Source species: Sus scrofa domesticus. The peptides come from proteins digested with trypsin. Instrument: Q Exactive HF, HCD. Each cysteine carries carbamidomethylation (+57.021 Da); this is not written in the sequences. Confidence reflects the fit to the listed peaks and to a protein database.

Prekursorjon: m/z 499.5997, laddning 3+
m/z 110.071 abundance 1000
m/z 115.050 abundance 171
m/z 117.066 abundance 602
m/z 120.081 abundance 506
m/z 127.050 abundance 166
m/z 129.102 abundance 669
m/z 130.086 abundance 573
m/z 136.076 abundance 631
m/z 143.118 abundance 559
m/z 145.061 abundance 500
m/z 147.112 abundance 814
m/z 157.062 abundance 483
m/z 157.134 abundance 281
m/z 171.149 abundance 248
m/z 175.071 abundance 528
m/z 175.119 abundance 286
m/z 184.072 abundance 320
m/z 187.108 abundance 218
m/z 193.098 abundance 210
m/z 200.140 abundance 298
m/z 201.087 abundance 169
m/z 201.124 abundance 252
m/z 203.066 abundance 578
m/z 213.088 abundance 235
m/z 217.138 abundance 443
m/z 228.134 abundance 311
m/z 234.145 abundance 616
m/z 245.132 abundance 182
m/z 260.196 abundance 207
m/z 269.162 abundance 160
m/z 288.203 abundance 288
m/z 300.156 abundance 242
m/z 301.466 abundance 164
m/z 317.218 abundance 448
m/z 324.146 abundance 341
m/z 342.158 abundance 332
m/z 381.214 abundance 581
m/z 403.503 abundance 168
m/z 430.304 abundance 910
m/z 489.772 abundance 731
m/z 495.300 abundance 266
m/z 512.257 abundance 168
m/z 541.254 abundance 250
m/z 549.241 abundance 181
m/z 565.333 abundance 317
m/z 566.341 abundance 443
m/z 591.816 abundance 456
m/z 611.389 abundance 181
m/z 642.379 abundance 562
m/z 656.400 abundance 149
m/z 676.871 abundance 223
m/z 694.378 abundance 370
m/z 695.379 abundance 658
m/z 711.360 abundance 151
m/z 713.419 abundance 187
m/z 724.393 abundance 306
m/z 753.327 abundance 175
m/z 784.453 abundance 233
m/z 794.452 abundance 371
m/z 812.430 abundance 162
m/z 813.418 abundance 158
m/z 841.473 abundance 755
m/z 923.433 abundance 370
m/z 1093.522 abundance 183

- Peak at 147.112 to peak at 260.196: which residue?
  Subtraction gives 113.084, which matches the residue mass of leucine or isoleucine (L/I) (113.084).

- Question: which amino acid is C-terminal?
  Residue: lysine (K).

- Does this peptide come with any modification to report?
  Modifications to report: none.

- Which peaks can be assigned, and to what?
  imm(H) at 110.071, a2 at 117.066, imm(F) at 120.081, b2-H2O at 127.050, y1-H2O at 129.102, y1-NH3 at 130.086, b2 at 145.061, y1 at 147.112, b3-H2O at 184.072, GIG internal at 228.134, y2 at 260.196, y3 at 317.218, GFH internal at 342.158, y4 at 430.304, y10²⁺ at 489.772, y12²⁺ at 591.816, y6 at 642.379, y14²⁺ at 676.871, y7 at 713.419, y8 at 784.453, y9 at 841.473

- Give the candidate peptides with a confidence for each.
  GSGIGFHGAAPDIGIK
Estimated confidence: 99%

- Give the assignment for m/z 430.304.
  m/z 430.304 represents y4, namely the last 4 residues (IGIK), charge 1+.